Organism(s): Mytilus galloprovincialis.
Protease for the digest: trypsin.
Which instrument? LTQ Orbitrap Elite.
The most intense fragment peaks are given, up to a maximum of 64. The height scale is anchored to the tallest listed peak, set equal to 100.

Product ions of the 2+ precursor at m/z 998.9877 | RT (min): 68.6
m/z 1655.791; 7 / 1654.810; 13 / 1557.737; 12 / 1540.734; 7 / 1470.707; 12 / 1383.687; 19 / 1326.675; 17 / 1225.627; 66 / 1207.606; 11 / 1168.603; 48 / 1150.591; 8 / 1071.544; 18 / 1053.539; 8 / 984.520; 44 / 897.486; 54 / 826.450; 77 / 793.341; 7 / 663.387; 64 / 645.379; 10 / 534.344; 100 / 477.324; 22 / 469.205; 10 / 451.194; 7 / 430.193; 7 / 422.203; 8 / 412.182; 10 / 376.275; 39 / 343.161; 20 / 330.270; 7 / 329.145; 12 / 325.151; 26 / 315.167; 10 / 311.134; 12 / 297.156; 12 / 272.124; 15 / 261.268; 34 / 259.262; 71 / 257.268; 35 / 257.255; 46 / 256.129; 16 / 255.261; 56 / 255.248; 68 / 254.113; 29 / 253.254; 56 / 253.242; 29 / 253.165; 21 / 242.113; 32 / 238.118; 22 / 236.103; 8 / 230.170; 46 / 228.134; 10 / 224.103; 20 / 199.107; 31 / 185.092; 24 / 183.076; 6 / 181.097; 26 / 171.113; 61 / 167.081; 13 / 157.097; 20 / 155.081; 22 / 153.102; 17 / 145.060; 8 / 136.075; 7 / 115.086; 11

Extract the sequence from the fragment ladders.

Precursor m/z 998.9877, charge 2+, neutral mass 1995.961 Da.

y series, read from the C-terminus, starting from water plus a proton (19.018):
y1 376.275: +357.257 = K(+229.16)
y2 477.324: +101.049 = T
y3 534.344: +57.020 = G
y4 663.387: +129.043 = E
y5 826.450: +163.063 = Y
y6 897.486: +71.036 = A
y7 984.520: +87.034 = S
y8 1071.544: +87.024 = S
y9 1168.603: +97.059 = P
y10 1225.627: +57.024 = G
y11 1326.675: +101.048 = T
y12 1383.687: +57.012 = G
y? 1654.810: +271.123 = perhaps D + R (order unknown)
Gap between the last y ion and the whole peptide (MH+): 342.16 = a gap that this step does not resolve

Start at 1.007 (a proton) and follow the b series from the N-terminus:
b2 145.060: +144.053 = perhaps G + S (order unknown)
b3 242.113: +97.053 = P
b4 343.161: +101.048 = T

Result: (144.053 Da)PT(271.123 Da)GTGPSSAYEGTK(tmt), incomplete where a mass is shown.

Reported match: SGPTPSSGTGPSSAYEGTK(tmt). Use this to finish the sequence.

144.053: SG, 144.053 by calculation
271.123: PSS, 271.117 by calculation
Its calculated mass is 1995.959 Da, and the precursor gives 1995.961.

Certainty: very high, 99%
Ions assigned:
ion	m/z
Imm-Y	136.075
b2	145.060
int. GP	155.081
int. PS-CO	157.097
int. PS-H2O	167.081
int. PT-CO	171.113
int. PT-H2O	181.097
int. PS	185.092
int. PT	199.107
b3-H2O	224.103
intact tag	230.170
int. GPT-H2O	238.118
b3	242.113
int. PSS-H2O	254.113
int. GPT	256.129
int. PSS	272.124
a4	315.167
b4-H2O	325.151
int. PSSG	329.145
b4	343.161
y1	376.275
b5-H2O	422.203
int. PSSGT	430.193
y2	477.324
y3	534.344
y4-H2O	645.379
y4	663.387
y5	826.450
y6	897.486
y7	984.520
y8-H2O	1053.539
y8	1071.544
y9-H2O	1150.591
y9	1168.603
y10-H2O	1207.606
y10	1225.627
y11	1326.675
y12	1383.687
y14-NH3	1540.734
y15	1654.810